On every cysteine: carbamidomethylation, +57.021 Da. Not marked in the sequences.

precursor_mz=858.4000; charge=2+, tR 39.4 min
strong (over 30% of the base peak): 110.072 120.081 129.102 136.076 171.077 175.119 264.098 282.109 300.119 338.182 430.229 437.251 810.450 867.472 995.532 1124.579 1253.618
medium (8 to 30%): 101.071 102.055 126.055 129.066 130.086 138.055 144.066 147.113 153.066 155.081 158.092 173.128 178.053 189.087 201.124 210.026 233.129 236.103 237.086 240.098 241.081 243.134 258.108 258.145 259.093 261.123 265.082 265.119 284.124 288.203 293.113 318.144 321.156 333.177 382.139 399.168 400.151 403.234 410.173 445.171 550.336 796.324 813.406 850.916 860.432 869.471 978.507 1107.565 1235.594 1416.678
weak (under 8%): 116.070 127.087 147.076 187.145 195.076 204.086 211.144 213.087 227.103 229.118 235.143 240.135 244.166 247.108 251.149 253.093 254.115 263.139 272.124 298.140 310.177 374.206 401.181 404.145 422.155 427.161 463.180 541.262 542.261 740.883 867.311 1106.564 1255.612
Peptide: (ac)-EQYEEQGPYIVYR
How sure: 99%
Molecular formula: C78H110N18O26; Calculated monoisotopic mass: 1714.7839 Da; Intensity explained: 54%; Bonds covered: 10 of 12; Species: Homo sapiens; Residues whose order the peaks leave open: E1-Q2, P8-Y9
What each peak is:
175.119 y1
338.182 y2
437.251 y3
550.336 y4
810.450 y6
867.472 y7
995.532 y8
1124.579 y9
1253.618 y10
1416.678 y11
300.119 b2
463.180 b3
158.092 y1-NH3
321.156 y2-NH3
978.507 y8-NH3
1106.564 y9-H2O
282.109 b2-H2O
445.171 b3-H2O
144.066 a1
272.124 a2
127.087 internal GP-CO
155.081 internal GP
233.129 internal PY-CO
235.143 internal VY-CO
240.098 internal EQ-H2O
241.081 internal EE-H2O
258.108 internal EQ
259.093 internal EE
261.123 internal PY
263.139 internal VY
265.119 internal YE-CO
293.113 internal YE
318.144 internal GPY
374.206 internal PYI
404.145 internal YEE-H2O
422.155 internal YEE
101.071 imm Q
102.055 imm E
136.076 imm Y

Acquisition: The origin of the sample is Homo sapiens. Conditions of this sample: material: ejaculated spermatozoa. The proteins were cleaved with trypsin. MS2 fragmentation method: HCD.